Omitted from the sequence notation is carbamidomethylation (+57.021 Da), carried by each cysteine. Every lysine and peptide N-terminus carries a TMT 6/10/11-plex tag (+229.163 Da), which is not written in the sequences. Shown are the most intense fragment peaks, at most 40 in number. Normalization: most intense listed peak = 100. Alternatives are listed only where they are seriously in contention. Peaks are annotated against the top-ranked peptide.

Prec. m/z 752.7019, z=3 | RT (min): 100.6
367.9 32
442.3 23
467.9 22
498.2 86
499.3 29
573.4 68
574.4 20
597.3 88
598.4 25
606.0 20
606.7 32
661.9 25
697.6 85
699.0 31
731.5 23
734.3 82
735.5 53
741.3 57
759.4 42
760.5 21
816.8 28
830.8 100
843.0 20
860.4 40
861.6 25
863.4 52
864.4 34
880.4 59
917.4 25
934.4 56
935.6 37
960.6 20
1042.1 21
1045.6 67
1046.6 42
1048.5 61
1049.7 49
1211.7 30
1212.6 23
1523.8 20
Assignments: y3 (498.2); y4 (597.3); y5 (734.3); y5²⁺ (367.9); y6 (863.4); y7 (934.4); y7²⁺ (467.9); y8 (1048.5); y9 (1211.7); y9²⁺ (606.7); y11²⁺ (699.0); b2 (442.3); b3 (573.4); b4 (759.4); b5 (860.4); b7 (1045.6); b9²⁺ (661.9); b10²⁺ (697.6); b12²⁺ (830.8); b13²⁺ (880.4); a4 (731.5); b6 or y7-NH3 (917.4); y3 13C (499.3); b3 13C (574.4); y4 13C (598.4); b4 13C (760.5); b5 13C (861.6); y6 13C (864.4); y7 13C (935.6); b7 13C (1046.6); y8 13C (1049.7); y9 13C (1212.6)
Putative peptide: LVMWTGQYNAEHVCYR
Match confidence: almost certain
Modifications: only the fixed ones
Monoisotopic mass: 2255.0819 Da
Matched intensity: 86%
Backbone bonds with an ion: 11 of 15
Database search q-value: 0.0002
From protein: HECT E3 ubiquitin ligase (PAPYR_11101, A0ABQ8U8Q8)
Organism: Paratrimastix pyriformis
Measured neutral mass: 2255.084 Da

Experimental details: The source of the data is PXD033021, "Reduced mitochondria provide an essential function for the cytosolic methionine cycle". Source organism: Paratrimastix pyriformis. Sample details: material: cells; tmt channels: differential centrifugation subcellular fractions (LOPIT). Digest: trypsin. Fragmentation was carried out by CID, with Orbitrap Fusion as the instrument. The fragment scans are low resolution (about ±0.5 m/z).